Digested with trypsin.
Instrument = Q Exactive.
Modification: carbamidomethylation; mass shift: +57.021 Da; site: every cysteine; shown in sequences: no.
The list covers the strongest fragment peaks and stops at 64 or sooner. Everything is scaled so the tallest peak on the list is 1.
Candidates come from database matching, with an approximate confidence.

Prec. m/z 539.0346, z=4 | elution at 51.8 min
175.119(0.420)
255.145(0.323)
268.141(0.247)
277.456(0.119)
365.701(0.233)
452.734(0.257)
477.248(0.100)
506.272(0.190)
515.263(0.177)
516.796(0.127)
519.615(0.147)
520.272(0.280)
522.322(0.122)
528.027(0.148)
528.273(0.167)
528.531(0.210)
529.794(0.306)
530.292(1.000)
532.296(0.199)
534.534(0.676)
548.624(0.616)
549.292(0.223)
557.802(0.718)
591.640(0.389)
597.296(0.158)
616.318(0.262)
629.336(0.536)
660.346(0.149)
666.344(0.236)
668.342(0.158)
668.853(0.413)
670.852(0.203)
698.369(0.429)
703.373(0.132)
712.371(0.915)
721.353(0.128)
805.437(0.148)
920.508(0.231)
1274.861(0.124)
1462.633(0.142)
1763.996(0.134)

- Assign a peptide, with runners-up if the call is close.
  #1 [Gln->pyro-Glu]-QRLESAQSRPISSPTGSGRR	high

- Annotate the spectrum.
    712.37 b13^2+
  557.80 y11^2+
  534.53 prec-18^4+
  548.62 y16^3+
  629.34 y18^3+
  175.12 y1
  668.85 b12^2+
  591.64 y17^3+
  520.27 b9^2+
  616.32 y6-17
  452.73 y9^2+
  268.14 b2
  365.70 y7^2+
  549.29 y11-17^2+
  670.85 y13-17^2+
  532.30 y5
  515.26 y5-17
  597.30 b5
  668.34 b6
  660.35 b19^3+
  519.62 y15^3+
  703.37 b13-18^2+

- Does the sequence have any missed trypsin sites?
  Missed after R2 and R19; count 2.

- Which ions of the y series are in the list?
  y1, y5, y7, y9, y11, y15, y16, y17 and y18.

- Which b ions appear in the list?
  b2, b5, b6, b9, b12, b13 and b19.